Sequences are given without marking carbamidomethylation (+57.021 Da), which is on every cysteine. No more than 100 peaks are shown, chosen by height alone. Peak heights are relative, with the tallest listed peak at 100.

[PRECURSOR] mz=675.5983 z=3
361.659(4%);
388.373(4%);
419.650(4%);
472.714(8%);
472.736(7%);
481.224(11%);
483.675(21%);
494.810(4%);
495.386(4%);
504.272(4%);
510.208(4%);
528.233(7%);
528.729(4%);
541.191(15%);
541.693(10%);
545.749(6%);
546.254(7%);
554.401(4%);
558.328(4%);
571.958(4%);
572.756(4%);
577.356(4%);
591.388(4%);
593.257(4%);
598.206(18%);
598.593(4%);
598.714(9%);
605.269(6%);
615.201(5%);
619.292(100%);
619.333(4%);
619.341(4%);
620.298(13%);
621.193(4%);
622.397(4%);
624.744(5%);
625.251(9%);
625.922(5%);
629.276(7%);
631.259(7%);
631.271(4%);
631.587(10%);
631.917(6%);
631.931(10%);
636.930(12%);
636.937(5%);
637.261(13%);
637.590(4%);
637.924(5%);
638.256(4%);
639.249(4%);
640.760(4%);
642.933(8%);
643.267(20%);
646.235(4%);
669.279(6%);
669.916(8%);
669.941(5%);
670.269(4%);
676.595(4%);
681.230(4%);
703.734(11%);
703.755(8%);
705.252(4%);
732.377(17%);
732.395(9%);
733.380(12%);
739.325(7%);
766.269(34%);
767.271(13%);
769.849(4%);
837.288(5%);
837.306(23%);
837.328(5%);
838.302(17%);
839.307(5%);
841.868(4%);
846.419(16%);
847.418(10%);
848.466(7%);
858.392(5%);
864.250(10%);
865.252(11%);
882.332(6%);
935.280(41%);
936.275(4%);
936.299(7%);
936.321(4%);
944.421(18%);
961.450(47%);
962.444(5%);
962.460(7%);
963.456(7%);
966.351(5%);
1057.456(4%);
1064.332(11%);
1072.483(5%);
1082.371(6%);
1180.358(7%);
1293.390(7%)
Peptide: KET[Phospho]ES[Phospho]EAEDNLDDLEK - very likely, 90%
Mods: phosphorylation on T3 and phosphorylation on S5 | Calculated monoisotopic mass: 2023.7548 Da | Matched intensity: 59% | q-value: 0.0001 | Protein: Serine/arginine repetitive matrix protein 1 (SRRM1, Q8IYB3) | Order not fixed by the main ion series: K1-E6, D13-K16
Assigned peaks:
ion	m/z
y8-NH3^2	472.714
y8^2	481.224
b8-H3PO4^2	483.675
y4	504.272
b9-H3PO4^2	541.191
b9-H3PO4^2 M+1	541.693
y9^2	545.749
y9^2 M+1	546.254
y10-NH3^2	572.756
b10-H3PO4^2	598.206
b10-H3PO4^2 M+1	598.714
y5	619.292
y5 M+1	620.298
parent-H3PO4^3	642.933
parent-NH3^3	669.916
b11^2	703.734
y6	732.377
y6 M+1	733.380
b6-H3PO4	766.269
b6-H3PO4 M+1	767.271
b7-H3PO4	837.306
y7	846.419
y7 M+1	847.418
b6	864.250
b6 M+1	865.252
b7	935.280
y8-NH3	944.421
y8	961.450
y8 M+1	962.460
y8 M+2	963.456
b8-H3PO4	966.351
b8	1064.332
y9-H2O	1072.483
b10	1293.390

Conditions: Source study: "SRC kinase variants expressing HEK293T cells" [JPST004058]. The sample was obtained from Homo sapiens. Conditions of this sample: strain: HEK293T; material: cell lysate; extract: TiO2 phosphopeptide enrichment; genotype: GFP only (control). The protease used was trypsin.